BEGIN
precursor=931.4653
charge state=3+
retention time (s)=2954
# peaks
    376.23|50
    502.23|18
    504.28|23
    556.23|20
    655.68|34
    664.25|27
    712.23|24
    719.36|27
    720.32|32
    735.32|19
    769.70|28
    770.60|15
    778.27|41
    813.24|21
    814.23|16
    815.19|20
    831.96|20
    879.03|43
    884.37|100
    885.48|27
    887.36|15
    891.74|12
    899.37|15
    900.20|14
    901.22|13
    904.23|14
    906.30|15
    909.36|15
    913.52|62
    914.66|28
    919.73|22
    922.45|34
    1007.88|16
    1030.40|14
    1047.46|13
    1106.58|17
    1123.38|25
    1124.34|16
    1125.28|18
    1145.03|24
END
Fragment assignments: [(376.23, "y1"), (504.28, "y2"), (664.25, "y3"), (778.27, "y4"), (879.03, "y5"), (1123.38, "y7"), (906.30, "y13++"), (502.23, "b3"), (712.23, "b5"), (813.24, "b6"), (884.37, "b7"), (655.68, "b11++"), (720.32, "b12++"), (769.70, "b13++"), (1007.88, "b17++"), (1145.03, "b19++"), (885.48, "b7 M+1"), (1124.34, "y7 M+1")]
Match: [TMT6plex]-SNAPITAPTEVEVMDETNC[Carbamidomethyl]QK[TMT6plex] (confidence 99%)
Modifications: a TMT 6/10/11-plex tag on the N-terminus, carbamidomethylation on C19 and a TMT 6/10/11-plex tag on K21 | Molecular formula: C111[13C]8H196N28[15N]2O42S2 | Calculated monoisotopic mass: 2791.3774 Da | Measured neutral mass: 2791.374 Da | Residues the ladder does not order: S1-A3, P4-I5, T9-V11, D15-E16

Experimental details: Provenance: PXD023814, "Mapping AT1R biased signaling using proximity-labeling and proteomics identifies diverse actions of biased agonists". The sample was sourced from Homo sapiens. Recorded for this sample: material: cells (streptavidin-enriched proximity-labeled proteins); genotype: doxycycline-inducible AT1R-APEX overexpression; extract: biotin-streptavidin enrichment; method: TMT multiplexed labeling, Orbitrap. Cleavage enzyme: trypsin. Spectra were acquired by CID fragmentation. Fragment masses are of low resolution, good to about 0.5 m/z.